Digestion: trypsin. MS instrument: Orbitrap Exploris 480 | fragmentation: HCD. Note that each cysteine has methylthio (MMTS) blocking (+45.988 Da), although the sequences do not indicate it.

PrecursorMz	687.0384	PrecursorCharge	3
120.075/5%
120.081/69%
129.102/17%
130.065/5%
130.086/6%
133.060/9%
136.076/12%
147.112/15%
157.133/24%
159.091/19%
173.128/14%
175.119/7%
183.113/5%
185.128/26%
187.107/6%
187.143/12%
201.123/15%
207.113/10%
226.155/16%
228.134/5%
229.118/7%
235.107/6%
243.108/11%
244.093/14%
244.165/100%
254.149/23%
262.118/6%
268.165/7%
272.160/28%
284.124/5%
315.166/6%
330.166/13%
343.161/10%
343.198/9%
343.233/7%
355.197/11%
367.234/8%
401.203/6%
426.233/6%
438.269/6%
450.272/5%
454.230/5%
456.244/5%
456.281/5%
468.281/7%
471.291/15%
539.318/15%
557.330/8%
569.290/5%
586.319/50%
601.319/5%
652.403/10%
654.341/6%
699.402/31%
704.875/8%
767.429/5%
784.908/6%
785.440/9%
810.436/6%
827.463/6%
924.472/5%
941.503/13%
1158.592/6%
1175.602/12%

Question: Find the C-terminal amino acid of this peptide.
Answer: K (lysine).

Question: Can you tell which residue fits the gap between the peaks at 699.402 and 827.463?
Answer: Peak-to-peak difference 128.061; matches glutamine (Q), residue mass 128.059.

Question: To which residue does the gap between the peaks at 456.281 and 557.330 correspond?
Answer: The gap is 101.049, which matches threonine (T), residue mass 101.048.

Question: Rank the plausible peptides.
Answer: LASLATIDVSFNQLN[Deamidated]GAVPK
Assignment confidence: confident, 99%

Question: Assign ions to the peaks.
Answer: 147.112 is y1, 244.165 is y2, 343.233 is y3, 471.291 is y5, 586.319 is y6, 699.402 is y7, 827.463 is y8, 941.503 is y9, 1175.602 is y11, 185.128 is b2, 272.160 is b3, 456.281 is b5, 557.330 is b6, 785.440 is b8, 129.102 is y1-H2O, 130.086 is y1-NH3, 226.155 is y2-H2O, 569.290 is y6-NH3, 810.436 is y8-NH3, 924.472 is y9-NH3, 254.149 is b3-H2O, 367.234 is b4-H2O, 438.269 is b5-H2O, 539.318 is b6-H2O, 652.403 is b7-H2O, 767.429 is b8-H2O, 157.133 is a2, 173.128 is internal-SL-CO, 183.113 is internal-SL-H2O, 187.107 is internal-VS, 201.123 is internal-SL, 207.113 is internal-SF-CO, 228.134 is internal-GAV, 229.118 is internal-ID, 235.107 is internal-SF, 243.108 is internal-NQ, 244.093 is internal-N[Deamidated]GA, 262.118 is internal-FN, 268.165 is internal-AVP, 330.166 is internal-TID, 343.161 is internal-N[Deamidated]GAV, 343.198 is internal-ASLA, 401.203 is internal-ATID, 120.081 is Imm-F

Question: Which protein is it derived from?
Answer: Protein kinase domain-containing protein (AXG93_3857s1210, A0A176W4E0), residues 631 to 650 (shared; other genes: 1).